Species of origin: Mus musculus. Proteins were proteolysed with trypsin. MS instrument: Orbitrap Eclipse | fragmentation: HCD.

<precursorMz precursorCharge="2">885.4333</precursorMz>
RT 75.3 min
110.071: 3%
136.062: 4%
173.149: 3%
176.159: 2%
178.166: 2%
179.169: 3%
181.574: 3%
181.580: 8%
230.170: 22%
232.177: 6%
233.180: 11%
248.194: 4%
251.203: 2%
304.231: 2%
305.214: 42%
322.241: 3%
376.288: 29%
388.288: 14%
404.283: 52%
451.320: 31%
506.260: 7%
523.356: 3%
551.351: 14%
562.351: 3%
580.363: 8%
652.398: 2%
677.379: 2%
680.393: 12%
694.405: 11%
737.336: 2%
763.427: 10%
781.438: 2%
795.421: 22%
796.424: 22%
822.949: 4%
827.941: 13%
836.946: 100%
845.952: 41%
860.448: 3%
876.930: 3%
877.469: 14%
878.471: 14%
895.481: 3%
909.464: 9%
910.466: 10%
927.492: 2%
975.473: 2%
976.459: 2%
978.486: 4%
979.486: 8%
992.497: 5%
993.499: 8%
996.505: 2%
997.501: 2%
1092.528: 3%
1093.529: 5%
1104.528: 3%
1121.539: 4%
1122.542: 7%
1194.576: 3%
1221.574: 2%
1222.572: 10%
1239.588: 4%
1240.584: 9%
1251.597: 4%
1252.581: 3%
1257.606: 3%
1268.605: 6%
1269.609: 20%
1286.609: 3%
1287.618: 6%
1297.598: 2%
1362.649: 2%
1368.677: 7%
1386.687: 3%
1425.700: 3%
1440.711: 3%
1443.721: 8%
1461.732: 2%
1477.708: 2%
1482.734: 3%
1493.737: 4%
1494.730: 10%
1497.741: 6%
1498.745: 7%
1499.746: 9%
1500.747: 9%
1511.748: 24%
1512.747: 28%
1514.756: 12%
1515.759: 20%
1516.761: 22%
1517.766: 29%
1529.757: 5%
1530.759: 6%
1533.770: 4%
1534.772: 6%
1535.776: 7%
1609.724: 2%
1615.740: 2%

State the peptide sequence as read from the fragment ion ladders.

A precursor at m/z 885.4333 with charge 2+ means a neutral mass of 1768.852 Da.

From a start of water plus a proton (19.018), the y ions read from the C-terminal end:
y1 451.320: +432.302 = K(+304.21)
y2 580.363: +129.043 = E
y3 694.405: +114.042 = N
From the last y ion up to MH+: 1075.45 = a gap, left open

b series, reading in from the N-terminus, initial value a proton (1.007):
b1 404.283: +403.276 = V with the terminal +304.21
b2 551.351: +147.068 = F
b3 680.393: +129.042 = E
b4 795.421: +115.028 = D
b5 909.464: +114.043 = N

b 909.464 plus y 694.405 differs from the neutral mass plus two protons by 167.00 = S(+79.97)

Matched peptide: (+304.21)-VFEDNS(+79.97)NEK(+304.21). Calculated mass: 1768.853 Da.

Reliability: 99%
Peak identities:
| m/z | ion |
|---|---|
| 451.320 | y1 |
| 580.363 | y2 |
| 694.405 | y3 |
| 404.283 | b1 |
| 551.351 | b2 |
| 680.393 | b3 |
| 795.421 | b4 |
| 909.464 | b5 |
| 562.351 | y2-H2O |
| 677.379 | y3-NH3 |
| 763.427 | y4-H3PO4 |
| 877.469 | y5-H3PO4 |
| 992.497 | y6-H3PO4 |
| 1121.539 | y7-H3PO4 |
| 1268.605 | y8-H3PO4 |
| 978.486 | b6-H3PO4 |
| 1092.528 | b7-H3PO4 |
| 1221.574 | b8-H3PO4 |
| 376.288 | a1 |
| 523.356 | a2 |
| 652.398 | a3 |
| 305.214 | intact tag |
| 796.424 | b4 isotope |
| 878.471 | y5-H3PO4 isotope |
| 910.466 | b5 isotope |